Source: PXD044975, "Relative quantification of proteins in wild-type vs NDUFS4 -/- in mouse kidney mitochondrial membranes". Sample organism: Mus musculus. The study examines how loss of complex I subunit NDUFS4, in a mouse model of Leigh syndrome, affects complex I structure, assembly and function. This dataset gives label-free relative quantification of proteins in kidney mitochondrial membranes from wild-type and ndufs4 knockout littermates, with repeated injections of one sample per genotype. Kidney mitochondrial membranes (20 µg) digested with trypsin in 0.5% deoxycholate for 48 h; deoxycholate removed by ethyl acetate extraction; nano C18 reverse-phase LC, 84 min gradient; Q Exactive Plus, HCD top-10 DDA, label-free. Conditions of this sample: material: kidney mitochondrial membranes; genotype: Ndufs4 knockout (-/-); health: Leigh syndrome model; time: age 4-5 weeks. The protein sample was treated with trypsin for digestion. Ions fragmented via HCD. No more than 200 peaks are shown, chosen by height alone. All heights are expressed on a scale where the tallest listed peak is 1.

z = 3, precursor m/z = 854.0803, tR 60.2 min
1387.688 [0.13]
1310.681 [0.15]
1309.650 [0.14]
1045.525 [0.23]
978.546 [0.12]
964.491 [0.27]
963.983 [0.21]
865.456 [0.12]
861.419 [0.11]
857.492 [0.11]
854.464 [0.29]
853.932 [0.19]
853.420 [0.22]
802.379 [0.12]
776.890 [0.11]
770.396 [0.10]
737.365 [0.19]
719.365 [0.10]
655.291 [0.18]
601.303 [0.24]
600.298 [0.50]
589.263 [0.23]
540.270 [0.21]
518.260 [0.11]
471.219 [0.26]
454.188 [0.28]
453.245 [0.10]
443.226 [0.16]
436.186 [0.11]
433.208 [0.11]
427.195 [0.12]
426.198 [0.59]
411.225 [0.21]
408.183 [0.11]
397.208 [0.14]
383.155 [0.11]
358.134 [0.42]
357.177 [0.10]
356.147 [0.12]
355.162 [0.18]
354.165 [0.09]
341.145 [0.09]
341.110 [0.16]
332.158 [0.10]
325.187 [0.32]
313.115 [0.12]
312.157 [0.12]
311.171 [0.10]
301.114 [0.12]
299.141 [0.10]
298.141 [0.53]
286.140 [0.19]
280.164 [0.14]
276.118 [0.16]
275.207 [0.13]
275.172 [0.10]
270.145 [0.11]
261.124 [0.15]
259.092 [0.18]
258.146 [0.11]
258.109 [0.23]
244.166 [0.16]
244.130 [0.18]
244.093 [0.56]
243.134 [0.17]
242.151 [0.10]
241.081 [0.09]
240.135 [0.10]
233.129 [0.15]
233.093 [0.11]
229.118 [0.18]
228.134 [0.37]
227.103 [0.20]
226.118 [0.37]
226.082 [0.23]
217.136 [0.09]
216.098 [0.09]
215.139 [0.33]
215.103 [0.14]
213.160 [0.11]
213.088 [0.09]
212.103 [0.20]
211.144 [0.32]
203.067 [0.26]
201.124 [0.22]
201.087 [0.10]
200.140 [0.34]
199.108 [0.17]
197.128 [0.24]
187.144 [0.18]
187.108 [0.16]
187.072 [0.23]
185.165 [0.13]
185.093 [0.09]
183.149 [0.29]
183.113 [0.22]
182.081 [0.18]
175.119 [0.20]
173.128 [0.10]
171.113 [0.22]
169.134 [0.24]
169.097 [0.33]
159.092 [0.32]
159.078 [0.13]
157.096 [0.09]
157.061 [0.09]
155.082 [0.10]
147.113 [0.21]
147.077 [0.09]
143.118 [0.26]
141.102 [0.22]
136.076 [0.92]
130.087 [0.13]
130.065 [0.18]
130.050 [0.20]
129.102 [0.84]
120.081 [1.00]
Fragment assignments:
276.12	y2 +QE
600.30	y5 +PQV
737.37	y6 +H
865.46	y7 +K
978.55	y8 +L
1387.69	y11 +DFF
963.98	y16^2
1045.53	y17^2 +Y
244.09	b3 +GGE
358.13	b4 +N
471.22	b5 +I
802.38	b8 +YPA
130.05	y1-H2O
258.11	y2-H2O
259.09	y2-NH3
357.18	y3-H2O
226.08	b3-H2O
341.11	b4-NH3
454.19	b5-NH3
216.10	a3
443.23	a5
298.14	int. PAE
301.11	int. GEN
325.19	int. PQV
332.16	int. YPA
411.23	int. PAEL
453.25	int. PQVQ
540.27	int. PAELE
655.29	int. PAELED
120.08	immonium F
136.08	immonium Y
299.14	int. PAE 13C
601.30	y5 13C
964.49	y16^2 13C
Candidate peptides:
1. GGENIYPAELEDFFLKHPQVQE, probability 99%
Modified residues: none | Calculated monoisotopic mass: 2559.2282 Da | Precursor mass error: -3.6 ppm | Species: Mus musculus | Precursor neutral mass: 2559.219 Da | Peptide ends: one end was not made by the enzyme